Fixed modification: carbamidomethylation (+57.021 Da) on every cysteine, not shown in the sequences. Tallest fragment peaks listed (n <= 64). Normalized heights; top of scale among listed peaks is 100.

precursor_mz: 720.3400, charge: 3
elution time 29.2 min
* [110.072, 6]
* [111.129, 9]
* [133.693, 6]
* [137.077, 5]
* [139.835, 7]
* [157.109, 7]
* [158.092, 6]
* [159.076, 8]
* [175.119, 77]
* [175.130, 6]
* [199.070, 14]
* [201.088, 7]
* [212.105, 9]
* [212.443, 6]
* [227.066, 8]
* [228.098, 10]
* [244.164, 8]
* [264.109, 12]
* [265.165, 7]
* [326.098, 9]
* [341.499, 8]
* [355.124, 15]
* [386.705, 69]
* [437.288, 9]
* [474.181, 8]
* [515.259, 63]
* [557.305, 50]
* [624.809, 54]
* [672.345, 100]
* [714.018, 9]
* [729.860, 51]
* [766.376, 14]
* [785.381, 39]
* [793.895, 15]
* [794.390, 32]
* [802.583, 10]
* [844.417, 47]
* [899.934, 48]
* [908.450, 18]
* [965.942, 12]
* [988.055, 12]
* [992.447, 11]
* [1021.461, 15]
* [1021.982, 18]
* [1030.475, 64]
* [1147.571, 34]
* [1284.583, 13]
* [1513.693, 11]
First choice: [+42.0106]-GEDQTQDTELVETRPAGDR
Reliability: 90%
Alternatives: n/a
Mods: acetylation on the N-terminus; Calculated mass: 2157.9774 Da; Precursor mass error: +9.6 ppm; Matched intensity: 67%; Cleavages seen: 11 of 18
Labelled peaks:
157.109 → y(1)-H2O
158.092 → y(1)-NH3
175.119 → y(1)
201.088 → a(2)
326.098 → b(3)-H2O
386.705 → y(7)²⁺
474.181 → internal EDQT
515.259 → y(5)
557.305 → y(10)²⁺
672.345 → y(12)²⁺
729.860 → y(13)²⁺
785.381 → y(14)-NH3²⁺
793.895 → y(14)²⁺
844.417 → y(15)²⁺
899.934 → y(16)-NH3²⁺
908.450 → y(16)²⁺
965.942 → y(17)²⁺
1021.461 → y(18)-H2O²⁺
1021.982 → y(18)-NH3²⁺
1030.475 → y(18)²⁺

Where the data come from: Sample from Homo sapiens. The peptide ions were fragmented by HCD.